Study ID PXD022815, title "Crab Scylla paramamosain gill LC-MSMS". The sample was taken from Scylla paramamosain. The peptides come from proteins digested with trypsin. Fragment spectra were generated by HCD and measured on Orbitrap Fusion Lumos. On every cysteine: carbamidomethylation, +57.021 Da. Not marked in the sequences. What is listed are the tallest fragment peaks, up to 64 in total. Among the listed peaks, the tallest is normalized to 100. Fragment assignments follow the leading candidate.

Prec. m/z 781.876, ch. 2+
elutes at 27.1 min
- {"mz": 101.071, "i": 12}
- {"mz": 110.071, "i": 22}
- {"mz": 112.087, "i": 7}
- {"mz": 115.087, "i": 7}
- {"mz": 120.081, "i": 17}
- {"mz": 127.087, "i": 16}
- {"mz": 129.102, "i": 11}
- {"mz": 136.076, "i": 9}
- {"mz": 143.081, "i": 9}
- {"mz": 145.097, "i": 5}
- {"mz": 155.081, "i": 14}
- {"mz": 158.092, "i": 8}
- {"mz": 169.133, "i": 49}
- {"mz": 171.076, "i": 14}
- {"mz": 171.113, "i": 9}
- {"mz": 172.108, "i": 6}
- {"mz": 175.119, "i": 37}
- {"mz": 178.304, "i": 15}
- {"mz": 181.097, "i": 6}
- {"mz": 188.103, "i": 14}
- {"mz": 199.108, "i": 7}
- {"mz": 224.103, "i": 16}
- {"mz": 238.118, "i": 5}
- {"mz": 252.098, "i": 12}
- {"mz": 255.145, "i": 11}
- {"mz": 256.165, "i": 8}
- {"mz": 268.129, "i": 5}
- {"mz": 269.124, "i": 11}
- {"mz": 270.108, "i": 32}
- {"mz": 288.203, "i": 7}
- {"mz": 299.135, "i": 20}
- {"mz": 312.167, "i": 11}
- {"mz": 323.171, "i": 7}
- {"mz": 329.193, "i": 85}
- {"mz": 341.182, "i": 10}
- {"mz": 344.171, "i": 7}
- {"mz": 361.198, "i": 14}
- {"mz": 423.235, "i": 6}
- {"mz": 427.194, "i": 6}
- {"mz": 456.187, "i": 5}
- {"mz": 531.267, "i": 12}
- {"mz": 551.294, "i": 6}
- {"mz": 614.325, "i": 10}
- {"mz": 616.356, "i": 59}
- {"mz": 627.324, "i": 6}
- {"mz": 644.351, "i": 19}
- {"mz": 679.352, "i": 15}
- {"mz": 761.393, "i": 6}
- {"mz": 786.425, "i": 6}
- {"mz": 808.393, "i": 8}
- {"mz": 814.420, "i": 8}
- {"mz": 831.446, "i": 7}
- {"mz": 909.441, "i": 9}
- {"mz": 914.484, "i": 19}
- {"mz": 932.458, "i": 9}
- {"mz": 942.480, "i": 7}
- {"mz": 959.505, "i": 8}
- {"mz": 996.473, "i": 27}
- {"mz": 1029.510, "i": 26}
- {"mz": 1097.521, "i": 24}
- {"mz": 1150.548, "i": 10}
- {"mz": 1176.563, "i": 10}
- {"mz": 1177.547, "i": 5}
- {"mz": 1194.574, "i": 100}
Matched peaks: 175.119: y1+ +R | 423.235: y3+ +FT | 551.294: y4+ +Q | 679.352: y5+ +Q | 808.393: y6+ +E | 909.441: y7+ +T | 996.473: y8+ +S | 1097.521: y9+ +T | 1194.574: y10+ +P | 270.108: b3+ +DGP | 158.092: y1-NH3+ | 1176.563: y10-H2O+ | 1177.547: y10-NH3+ | 252.098: b3-H2O+ | 101.071: immonium Q | 112.087: immonium R-NH3 | 120.081: immonium F
Likeliest peptide: DGPVPTSTEQQFTR
Certainty: almost certain, 99%
Other candidates: -
Bond coverage: 10 of 13 | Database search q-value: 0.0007 | Stretches of unproven order: D1-P3, F12-T13